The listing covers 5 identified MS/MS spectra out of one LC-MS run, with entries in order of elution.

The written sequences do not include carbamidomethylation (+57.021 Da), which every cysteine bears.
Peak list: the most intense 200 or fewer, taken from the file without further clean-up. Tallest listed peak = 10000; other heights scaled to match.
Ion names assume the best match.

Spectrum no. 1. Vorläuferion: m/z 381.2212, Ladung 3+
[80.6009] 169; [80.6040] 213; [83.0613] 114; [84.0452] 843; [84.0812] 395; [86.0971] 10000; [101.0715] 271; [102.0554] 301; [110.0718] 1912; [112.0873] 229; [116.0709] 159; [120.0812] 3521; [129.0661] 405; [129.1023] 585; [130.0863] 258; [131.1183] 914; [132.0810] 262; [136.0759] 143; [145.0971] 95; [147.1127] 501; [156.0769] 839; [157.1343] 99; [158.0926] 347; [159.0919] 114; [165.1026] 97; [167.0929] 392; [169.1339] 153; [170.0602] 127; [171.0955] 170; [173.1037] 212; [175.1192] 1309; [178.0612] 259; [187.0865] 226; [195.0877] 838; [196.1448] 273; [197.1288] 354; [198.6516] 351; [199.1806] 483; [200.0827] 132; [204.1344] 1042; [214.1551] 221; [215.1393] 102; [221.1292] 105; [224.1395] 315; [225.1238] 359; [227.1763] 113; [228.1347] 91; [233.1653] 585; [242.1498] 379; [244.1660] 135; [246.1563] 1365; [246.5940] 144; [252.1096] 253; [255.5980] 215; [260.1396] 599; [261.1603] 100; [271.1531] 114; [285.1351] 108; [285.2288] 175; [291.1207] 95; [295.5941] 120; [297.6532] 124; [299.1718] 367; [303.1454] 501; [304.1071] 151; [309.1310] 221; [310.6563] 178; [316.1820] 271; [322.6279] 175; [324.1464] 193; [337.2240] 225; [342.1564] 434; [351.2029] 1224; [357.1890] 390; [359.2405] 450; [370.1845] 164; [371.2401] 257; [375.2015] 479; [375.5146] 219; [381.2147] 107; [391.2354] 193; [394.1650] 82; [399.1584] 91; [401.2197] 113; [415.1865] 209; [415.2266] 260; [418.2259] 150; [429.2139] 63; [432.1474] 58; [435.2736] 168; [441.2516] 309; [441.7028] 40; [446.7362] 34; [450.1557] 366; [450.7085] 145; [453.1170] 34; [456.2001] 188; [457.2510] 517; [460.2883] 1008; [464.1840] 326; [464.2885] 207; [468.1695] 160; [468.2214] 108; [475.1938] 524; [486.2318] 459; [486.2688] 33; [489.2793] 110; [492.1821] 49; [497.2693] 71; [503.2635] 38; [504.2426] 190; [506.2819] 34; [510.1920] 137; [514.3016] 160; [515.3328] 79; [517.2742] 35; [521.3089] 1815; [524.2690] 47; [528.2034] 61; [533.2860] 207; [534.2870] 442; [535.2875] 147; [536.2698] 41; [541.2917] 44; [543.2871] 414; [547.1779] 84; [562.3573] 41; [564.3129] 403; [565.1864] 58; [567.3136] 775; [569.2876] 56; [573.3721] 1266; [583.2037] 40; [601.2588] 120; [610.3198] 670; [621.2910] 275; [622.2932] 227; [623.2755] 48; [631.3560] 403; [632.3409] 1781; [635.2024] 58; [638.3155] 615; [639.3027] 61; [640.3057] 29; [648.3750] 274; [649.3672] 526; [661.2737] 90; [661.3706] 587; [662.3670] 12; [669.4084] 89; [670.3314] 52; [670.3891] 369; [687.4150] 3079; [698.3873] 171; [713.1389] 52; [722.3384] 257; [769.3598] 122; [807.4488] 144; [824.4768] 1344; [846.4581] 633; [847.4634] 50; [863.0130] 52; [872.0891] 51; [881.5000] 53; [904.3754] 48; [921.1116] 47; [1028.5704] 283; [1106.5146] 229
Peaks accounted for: 175.1192 y1 +R, 246.1563 y2 +A, 359.2405 y3 +L, 460.2883 y4 +T, 573.3721 y5 +L, 687.4150 y6 +N, 824.4768 y7 +H, 881.5000 y8 +G, 441.2516 y8++, 1028.5704 y9 +F, 261.1603 b2 +LF, 569.2876 b5 +GHN, 158.0926 y1-NH3, 669.4084 y6-H2O, 670.3891 y6-NH3, 807.4488 y7-NH3, 233.1653 a2, 541.2917 a5, 167.0929 int. GH-CO, 195.0877 int. GH, 197.1288 int. LT-H2O, 215.1393 int. LT, 228.1347 int. NL, 252.1096 int. HN, 309.1310 int. GHN, 342.1564 int. FGH, 456.2001 int. FGHN, 86.0971 imm. L/I, 110.0718 imm. H, 112.0873 imm. R-NH3, 120.0812 imm. F
Proposed peptides: {"LFGHNLTLAR": 0.99}
Bonds covered: 9 of 9
Precursor neutral mass: 1140.642 Da
Probable second peptide in the scan: LQGLFGK (2+, m/z 381.73): 147.1127 y1, 204.1344 y2, 242.1498 b2, 299.1718 b3, 351.2029 y3, 464.2885 y4, 521.3089 y5, 649.3672 y6

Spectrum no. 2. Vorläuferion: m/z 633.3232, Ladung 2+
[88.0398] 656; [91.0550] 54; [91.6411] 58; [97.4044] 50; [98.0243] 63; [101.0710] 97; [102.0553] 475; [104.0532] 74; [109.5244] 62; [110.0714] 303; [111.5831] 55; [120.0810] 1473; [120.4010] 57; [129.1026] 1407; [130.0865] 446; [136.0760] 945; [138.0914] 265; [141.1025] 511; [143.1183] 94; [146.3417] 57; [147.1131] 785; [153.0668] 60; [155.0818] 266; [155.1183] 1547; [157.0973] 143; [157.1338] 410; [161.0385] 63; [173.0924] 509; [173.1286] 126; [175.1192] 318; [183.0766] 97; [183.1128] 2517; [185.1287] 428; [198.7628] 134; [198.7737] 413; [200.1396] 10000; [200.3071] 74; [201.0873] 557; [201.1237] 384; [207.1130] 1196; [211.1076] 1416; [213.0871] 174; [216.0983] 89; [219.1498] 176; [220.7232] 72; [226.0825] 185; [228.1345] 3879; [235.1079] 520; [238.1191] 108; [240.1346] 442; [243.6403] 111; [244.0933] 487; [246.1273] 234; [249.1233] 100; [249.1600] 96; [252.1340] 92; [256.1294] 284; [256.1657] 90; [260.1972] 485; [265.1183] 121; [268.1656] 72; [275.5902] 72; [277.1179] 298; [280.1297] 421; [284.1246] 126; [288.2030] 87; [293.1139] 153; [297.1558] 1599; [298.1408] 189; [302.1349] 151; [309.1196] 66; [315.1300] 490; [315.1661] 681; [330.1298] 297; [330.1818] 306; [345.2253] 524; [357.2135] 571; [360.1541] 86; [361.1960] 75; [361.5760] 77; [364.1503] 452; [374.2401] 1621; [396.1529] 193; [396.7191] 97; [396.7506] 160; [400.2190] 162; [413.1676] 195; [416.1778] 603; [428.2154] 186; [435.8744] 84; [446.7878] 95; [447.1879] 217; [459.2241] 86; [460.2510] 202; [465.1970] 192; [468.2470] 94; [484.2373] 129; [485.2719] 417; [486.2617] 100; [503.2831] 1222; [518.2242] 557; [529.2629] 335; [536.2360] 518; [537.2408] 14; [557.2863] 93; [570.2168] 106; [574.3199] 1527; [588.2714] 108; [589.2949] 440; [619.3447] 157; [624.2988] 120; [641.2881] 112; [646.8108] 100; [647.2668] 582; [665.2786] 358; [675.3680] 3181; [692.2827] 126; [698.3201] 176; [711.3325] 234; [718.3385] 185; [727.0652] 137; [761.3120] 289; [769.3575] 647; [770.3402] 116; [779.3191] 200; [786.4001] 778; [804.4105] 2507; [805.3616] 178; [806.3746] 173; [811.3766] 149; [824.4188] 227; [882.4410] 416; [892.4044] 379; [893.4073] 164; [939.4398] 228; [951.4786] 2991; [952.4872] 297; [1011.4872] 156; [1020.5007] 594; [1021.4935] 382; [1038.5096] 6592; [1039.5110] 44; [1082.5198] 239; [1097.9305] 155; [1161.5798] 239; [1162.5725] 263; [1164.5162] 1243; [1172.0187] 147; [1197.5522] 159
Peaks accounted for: 147.1131 y1 +K, 260.1972 y2 +I, 374.2401 y3 +N, 503.2831 y4 +E, 574.3199 y5 +A, 675.3680 y6 +T, 804.4105 y7 +E, 951.4786 y8 +F, 1038.5096 y9 +S, 228.1345 b2 +NL, 315.1661 b3 +S, 892.4044 b8, 129.1026 y1-H2O, 130.0865 y1-NH3, 357.2135 y3-NH3, 485.2719 y4-H2O, 786.4001 y7-H2O, 1020.5007 y9-H2O, 211.1076 b2-NH3, 297.1558 b3-H2O, 298.1408 b3-NH3, 200.1396 a2, 155.0818 int. TA-H2O, 173.0924 int. TA, 173.1286 int. LS-CO, 183.1128 int. LS-H2O, 201.1237 int. LS, 207.1130 int. SF-CO, 216.0983 int. EN-CO, 226.0825 int. EN-H2O, 235.1079 int. SF, 244.0933 int. EN, 249.1233 int. FE-CO, 277.1179 int. FE, 284.1246 int. ETA-H2O, 302.1349 int. ETA, 315.1300 int. AEN, 364.1503 int. SFE, 416.1778 int. TAEN, 428.2154 int. AENI, 465.1970 int. SFET, 102.0553 imm. E, 120.0810 imm. F, 893.4073 b8 M+1, 952.4872 y8 M+1, 1039.5110 y9 M+1
Proposed peptides: {"NLSFETAENIK": 0.99}
Bonds covered: 9 of 10
Precursor neutral mass: 1264.632 Da
Probable second peptide in the scan: EAIYEKPDFSEEDGIR (3+, m/z 633.30): 175.1192 y1, 201.0873 b2, 288.2030 y2, 345.2253 y3, 460.2510 y4, 589.2949 y5, 718.3385 y6, 1164.5162 y10

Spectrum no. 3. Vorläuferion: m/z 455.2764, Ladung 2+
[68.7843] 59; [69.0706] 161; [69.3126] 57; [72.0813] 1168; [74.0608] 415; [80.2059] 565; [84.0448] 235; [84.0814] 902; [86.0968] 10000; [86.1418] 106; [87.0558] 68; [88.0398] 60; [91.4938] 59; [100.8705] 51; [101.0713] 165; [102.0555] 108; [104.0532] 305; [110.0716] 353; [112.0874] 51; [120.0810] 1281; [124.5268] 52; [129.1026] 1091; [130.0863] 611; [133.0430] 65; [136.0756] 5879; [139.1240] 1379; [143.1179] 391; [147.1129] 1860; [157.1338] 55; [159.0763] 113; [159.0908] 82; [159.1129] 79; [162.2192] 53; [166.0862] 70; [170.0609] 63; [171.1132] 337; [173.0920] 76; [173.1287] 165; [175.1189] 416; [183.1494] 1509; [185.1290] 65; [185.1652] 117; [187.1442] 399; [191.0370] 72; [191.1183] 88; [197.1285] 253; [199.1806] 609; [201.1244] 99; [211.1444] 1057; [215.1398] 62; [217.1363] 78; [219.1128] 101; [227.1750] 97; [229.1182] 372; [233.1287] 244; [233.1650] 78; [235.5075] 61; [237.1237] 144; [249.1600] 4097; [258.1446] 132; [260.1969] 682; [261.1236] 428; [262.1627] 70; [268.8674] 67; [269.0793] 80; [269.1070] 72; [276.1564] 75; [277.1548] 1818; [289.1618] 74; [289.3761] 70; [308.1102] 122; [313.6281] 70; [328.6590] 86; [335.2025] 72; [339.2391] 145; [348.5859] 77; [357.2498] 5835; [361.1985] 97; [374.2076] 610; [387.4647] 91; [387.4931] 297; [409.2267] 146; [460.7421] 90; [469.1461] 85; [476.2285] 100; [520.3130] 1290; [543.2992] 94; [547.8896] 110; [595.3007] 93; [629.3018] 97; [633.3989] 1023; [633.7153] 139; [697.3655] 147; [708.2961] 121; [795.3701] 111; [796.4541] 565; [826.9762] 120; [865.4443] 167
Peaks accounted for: 147.1129 y1 +K, 260.1969 y2 +I, 357.2498 y3 +P, 520.3130 y4 +Y, 633.3989 y5 +L, 796.4541 y6 +Y, 277.1548 b2 +LY, 129.1026 y1-H2O, 130.0863 y1-NH3, 339.2391 y3-H2O, 249.1600 a2, 183.1494 int. PI-CO, 211.1444 int. PI, 233.1287 int. YP-CO, 261.1236 int. YP, 374.2076 int. LYP, 84.0814 imm. K-NH3, 86.0968 imm. L/I, 136.0756 imm. Y
Proposed peptides: {"LYLYPIK": 0.99}
Bonds covered: 6 of 6
Precursor neutral mass: 908.538 Da

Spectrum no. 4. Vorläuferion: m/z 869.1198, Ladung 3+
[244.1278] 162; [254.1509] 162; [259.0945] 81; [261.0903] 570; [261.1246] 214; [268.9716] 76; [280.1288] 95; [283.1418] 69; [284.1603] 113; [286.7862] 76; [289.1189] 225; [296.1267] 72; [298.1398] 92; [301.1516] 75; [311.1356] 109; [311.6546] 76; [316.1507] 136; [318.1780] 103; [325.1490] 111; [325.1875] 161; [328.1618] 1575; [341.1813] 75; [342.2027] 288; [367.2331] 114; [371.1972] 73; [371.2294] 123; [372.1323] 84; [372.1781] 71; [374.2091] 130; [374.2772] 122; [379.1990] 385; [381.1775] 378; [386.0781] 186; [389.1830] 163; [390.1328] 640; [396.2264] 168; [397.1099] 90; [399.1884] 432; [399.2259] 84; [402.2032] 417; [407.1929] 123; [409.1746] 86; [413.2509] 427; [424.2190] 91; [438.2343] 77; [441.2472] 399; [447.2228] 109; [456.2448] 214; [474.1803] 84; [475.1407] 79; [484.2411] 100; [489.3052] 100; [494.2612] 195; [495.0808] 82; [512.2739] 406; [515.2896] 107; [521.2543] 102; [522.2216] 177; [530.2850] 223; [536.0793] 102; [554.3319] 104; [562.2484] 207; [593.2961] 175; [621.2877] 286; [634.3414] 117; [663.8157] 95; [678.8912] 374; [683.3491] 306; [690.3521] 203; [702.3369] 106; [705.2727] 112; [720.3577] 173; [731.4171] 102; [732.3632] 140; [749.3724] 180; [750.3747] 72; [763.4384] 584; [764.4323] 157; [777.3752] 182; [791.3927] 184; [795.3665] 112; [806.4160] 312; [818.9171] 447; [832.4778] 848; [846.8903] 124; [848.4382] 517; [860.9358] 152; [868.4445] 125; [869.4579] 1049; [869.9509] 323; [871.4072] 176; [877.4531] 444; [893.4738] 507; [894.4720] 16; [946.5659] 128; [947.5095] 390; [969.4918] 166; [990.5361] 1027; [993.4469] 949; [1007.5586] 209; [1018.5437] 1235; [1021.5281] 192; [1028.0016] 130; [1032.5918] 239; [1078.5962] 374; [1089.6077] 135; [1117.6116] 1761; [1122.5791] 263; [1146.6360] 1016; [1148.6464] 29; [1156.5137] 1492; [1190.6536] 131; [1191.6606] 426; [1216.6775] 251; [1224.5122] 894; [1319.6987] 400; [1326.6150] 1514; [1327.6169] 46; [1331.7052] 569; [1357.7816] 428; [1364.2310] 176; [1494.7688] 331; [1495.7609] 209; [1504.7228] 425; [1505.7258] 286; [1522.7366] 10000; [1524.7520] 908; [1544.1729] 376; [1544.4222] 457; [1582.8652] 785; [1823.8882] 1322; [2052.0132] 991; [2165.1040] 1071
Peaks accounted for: 318.1780 y3 +NGK, 447.2228 y4 +E, 562.2484 y5 +D, 690.3521 y6 +K, 777.3752 y7 +S, 993.4469 y9 +SE, 1156.5137 y10 +Y, 1326.6150 y12 +GL, 663.8157 y12++, 1522.7366 y14 +PV, 1823.8882 y17 +STL, 2052.0132 y19 +DI, 2165.1040 y20 +L, 328.1618 b3 +VNN, 441.2472 b4 +I, 554.3319 b5 +L, 301.1516 y3-NH3, 1504.7228 y14-H2O, 311.1356 b3-NH3, 424.2190 b4-NH3, 764.4323 b7-H2O, 413.2509 a4, 244.1278 int. KD, 254.1509 int. PVG, 298.1398 int. DIS-H2O, 316.1507 int. DIS, 342.2027 int. ILD, 367.2331 int. LPVG, 399.2259 int. STLP, 456.2448 int. NILD, 1327.6169 y12 M+1, 1505.7258 y14-H2O M+1
Proposed peptides: {"VNNILDISTLPVGLYSESKDENGK": 0.99}
Bonds covered: 13 of 23
Precursor neutral mass: 2604.338 Da

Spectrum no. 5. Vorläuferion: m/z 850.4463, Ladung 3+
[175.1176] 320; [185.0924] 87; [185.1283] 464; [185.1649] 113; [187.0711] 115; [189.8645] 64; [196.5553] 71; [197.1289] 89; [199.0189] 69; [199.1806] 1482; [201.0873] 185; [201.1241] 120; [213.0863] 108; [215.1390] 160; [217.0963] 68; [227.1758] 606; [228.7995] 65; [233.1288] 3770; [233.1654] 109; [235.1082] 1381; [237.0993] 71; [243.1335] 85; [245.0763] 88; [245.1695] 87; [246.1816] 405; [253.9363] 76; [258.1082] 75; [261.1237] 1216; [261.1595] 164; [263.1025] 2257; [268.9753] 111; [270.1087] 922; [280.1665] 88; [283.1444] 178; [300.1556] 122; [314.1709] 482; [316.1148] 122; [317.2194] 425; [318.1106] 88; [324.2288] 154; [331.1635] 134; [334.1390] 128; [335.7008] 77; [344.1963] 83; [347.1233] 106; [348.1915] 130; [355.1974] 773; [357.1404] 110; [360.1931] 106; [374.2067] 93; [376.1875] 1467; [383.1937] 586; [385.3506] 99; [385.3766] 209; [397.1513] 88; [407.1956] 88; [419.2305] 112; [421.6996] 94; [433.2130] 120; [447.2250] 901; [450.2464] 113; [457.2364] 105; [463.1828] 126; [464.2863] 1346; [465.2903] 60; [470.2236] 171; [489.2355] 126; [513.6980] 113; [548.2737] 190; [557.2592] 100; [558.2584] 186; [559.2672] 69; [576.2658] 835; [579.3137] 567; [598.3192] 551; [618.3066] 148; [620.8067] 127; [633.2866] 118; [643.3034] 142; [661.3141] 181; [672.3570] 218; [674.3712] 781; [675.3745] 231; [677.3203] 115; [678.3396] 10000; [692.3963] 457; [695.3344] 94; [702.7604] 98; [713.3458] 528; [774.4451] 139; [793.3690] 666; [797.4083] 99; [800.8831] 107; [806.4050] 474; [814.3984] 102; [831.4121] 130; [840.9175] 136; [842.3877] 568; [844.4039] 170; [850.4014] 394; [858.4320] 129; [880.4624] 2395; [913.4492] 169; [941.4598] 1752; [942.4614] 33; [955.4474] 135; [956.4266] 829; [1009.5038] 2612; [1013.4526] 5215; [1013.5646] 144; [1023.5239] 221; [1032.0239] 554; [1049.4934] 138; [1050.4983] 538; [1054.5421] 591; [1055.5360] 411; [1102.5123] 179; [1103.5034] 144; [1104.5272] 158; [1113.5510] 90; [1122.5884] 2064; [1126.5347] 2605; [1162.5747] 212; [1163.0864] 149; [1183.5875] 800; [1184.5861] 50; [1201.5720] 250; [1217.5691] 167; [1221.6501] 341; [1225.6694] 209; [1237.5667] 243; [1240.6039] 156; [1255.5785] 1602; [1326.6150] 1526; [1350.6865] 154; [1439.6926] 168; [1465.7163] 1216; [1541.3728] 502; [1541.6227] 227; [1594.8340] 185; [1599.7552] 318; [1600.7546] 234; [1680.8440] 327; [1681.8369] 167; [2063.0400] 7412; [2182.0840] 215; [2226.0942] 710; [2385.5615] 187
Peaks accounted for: 246.1816 y2 +VK, 317.2194 y3 +A, 464.2863 y4 +F, 579.3137 y5 +D, 692.3963 y6 +I, 880.4624 y8 +GM, 1009.5038 y9 +E, 1122.5884 y10 +I, 1221.6501 y11 +V, 1350.6865 y12 +E, 1465.7163 y13 +D, 797.4083 y14++ +K, 1680.8440 y15 +S, 2063.0400 y19, 1032.0239 y19++, 2226.0942 y20 +Y, 1113.5510 y20++, 227.1758 b2 +IL, 324.2288 b3 +P, 806.4050 y7-NH3, 199.1806 a2, 270.1087 int. PGD, 300.1556 int. IEG, 318.1106 int. EGM, 331.1635 int. SKD, 334.1390 int. DFA, 374.2067 int. LPY, 376.1875 int. IDF, 383.1937 int. PGDI, 447.2250 int. IDFA, 470.2236 int. PGDIS, 598.3192 int. PGDISK, 465.2903 y4 M+1, 1681.8369 y15 M+1
Proposed peptides: {"ILPYPGDISKDEVIEGMIDFAVK": 0.99}
Bonds covered: 16 of 22
Precursor neutral mass: 2548.317 Da

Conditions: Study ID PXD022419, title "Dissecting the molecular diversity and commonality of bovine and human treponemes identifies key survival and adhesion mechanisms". The sample: organism: Treponema phagedenis; material: cell pellet. Proteins were subjected to digestion with trypsin. Instrument of acquisition: Q Exactive.